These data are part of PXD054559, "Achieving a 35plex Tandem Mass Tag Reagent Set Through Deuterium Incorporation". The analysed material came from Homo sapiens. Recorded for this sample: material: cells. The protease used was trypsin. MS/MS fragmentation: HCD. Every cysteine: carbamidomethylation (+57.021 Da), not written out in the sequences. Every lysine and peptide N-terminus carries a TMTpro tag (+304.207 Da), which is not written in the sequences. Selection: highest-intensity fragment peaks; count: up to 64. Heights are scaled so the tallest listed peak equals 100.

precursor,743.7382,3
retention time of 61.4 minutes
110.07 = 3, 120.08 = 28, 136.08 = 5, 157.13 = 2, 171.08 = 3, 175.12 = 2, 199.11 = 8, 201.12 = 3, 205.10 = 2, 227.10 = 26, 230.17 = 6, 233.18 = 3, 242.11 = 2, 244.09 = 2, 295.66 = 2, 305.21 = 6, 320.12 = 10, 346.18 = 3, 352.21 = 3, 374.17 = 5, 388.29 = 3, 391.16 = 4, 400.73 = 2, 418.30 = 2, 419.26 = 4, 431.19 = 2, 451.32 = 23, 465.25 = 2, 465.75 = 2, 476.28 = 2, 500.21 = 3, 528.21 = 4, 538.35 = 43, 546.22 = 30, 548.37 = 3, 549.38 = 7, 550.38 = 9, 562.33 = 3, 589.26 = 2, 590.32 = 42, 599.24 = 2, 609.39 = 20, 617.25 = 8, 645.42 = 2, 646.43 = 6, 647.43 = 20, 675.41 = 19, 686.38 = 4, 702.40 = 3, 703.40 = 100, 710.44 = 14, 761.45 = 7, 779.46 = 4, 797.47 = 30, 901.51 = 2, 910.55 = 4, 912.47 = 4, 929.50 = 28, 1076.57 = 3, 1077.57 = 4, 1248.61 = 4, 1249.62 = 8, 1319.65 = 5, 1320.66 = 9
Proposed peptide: NGNLPEFGDAISTASK [99%]
Calculated mass: 2228.1934 Da
Matched intensity: 79%
Backbone bonds with an ion: 13 of 15
Protein's organism: Homo sapiens
Neutral mass: 2228.193 Da
Peak identities: imm F (120.08), int. PE-CO (199.11), int. IS (201.12), int. FG (205.10), int. PE (227.10), int. GDA (244.09), tag ion (305.21), int. FGD (320.12), int. PEF (374.17), int. FGDA (391.16), b_1 (419.26), int. PEFG (431.19), y_1 (451.32), b_2 (476.28), y_2 (538.35), int. PEFGD (546.22), a_3 (562.33), b_3 (590.32), y_3 (609.39), int. PEFGDA (617.25), a_4 (675.41), b_4-NH3 (686.38), b_4 (703.40), y_4 (710.44), y_5-H2O (779.46), y_5 (797.47), a_6 (901.51), y_6 (910.55), b_6-NH3 (912.47), b_6 (929.50), b_7 (1076.57), b_7 iso1 (1077.57), b_9 (1248.61), b_10 (1319.65)